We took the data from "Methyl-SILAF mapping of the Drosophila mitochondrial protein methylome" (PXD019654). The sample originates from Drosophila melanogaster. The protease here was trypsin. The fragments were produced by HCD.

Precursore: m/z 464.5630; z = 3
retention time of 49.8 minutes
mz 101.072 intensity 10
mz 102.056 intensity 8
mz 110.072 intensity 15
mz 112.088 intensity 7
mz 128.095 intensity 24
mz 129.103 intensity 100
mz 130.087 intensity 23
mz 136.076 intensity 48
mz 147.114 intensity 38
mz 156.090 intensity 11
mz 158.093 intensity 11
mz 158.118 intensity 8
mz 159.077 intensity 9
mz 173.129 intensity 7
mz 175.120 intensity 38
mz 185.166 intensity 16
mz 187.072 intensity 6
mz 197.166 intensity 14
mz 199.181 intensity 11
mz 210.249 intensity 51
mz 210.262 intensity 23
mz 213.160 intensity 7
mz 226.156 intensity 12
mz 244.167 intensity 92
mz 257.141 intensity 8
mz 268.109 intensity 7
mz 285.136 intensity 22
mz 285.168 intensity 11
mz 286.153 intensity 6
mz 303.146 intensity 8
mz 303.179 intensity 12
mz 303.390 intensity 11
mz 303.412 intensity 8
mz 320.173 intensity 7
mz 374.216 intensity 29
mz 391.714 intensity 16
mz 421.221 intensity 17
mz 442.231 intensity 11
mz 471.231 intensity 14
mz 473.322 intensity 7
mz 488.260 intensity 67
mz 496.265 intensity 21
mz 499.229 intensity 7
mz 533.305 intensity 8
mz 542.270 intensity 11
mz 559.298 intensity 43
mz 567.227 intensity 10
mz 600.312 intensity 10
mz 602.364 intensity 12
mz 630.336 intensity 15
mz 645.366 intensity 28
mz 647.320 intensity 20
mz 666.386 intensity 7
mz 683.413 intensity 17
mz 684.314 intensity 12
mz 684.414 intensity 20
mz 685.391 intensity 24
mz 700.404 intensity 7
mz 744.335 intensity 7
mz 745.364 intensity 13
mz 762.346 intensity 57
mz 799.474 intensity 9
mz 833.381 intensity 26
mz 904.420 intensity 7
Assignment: YRTPEDAANAQR
Confidence: confident, 99%
Mods: none | Theoretical neutral mass: 1390.6589 Da | Precursor mass error: +5.9 ppm | Explained intensity: 40% | Bond coverage: 9 of 11 | Order taken from the database: Y1-R2, P4-E5
Fragment annotation: 175.120 = y1, 303.179 = y2, 374.216 = y3, 488.260 = y4, 559.298 = y5, 630.336 = y6, 745.364 = y7, 320.173 = b2, 421.221 = b3, 647.320 = b5, 762.346 = b6, 833.381 = b7, 904.420 = b8, 158.093 = y1-NH3, 285.168 = y2-H2O, 286.153 = y2-NH3, 471.231 = y4-NH3, 542.270 = y5-NH3, 303.146 = b2-NH3, 744.335 = b6-H2O, 101.072 = immonium Q, 102.056 = immonium E, 112.088 = immonium R-NH3, 136.076 = immonium Y